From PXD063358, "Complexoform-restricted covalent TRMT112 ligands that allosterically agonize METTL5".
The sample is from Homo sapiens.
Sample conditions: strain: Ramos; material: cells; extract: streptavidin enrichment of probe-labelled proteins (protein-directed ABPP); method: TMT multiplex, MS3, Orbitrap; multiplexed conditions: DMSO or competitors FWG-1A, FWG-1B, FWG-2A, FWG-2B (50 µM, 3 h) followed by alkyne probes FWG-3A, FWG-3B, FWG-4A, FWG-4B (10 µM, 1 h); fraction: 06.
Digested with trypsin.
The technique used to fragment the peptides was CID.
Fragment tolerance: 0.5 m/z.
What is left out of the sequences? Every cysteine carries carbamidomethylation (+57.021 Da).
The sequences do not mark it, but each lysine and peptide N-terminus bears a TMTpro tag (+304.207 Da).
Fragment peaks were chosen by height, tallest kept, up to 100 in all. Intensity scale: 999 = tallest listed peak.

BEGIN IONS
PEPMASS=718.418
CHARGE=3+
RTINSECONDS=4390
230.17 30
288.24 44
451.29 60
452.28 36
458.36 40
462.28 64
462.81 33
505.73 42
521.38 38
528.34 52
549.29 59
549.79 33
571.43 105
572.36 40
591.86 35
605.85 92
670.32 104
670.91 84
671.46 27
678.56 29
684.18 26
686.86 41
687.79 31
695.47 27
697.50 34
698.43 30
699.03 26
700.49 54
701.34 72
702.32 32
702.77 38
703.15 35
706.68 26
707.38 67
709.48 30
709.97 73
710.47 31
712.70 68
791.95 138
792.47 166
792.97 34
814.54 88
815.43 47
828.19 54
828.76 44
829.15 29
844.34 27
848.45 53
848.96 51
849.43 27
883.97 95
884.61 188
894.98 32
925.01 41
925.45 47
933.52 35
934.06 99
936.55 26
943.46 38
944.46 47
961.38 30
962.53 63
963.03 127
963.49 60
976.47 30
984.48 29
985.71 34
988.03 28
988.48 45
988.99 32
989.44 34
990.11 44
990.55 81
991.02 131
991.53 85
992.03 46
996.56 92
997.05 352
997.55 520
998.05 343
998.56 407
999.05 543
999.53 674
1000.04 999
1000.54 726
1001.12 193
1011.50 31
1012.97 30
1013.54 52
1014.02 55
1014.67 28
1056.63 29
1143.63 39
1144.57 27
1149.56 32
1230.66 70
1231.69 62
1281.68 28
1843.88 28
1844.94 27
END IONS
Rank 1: GKESSIENEIAVLR 90%
Theoretical neutral mass: 2152.2349 Da; Bond coverage: 11 of 13; From protein: Calcium/calmodulin-dependent protein kinase type 1D (CAMK1D, Q8IU85); Residues: 61-74; Organism: Homo sapiens
Ion assignments: 791.95 [b9(2+)], 571.43 [y5], 670.32 [b7(2+)], 883.97 [b11(2+)], 605.85 [b6(2+)], 814.54 [y7], 990.55 [b13(2+)], 1230.66 [y11], 1231.69 [y11+i], 700.49 [y6], 848.45 [b10(2+)], 815.43 [y7+i], 288.24 [y2], 458.36 [y4], 1143.63 [y10], 943.46 [y8], 933.52 [b12(2+)], 1056.63 [y9], 1144.57 [y10+i]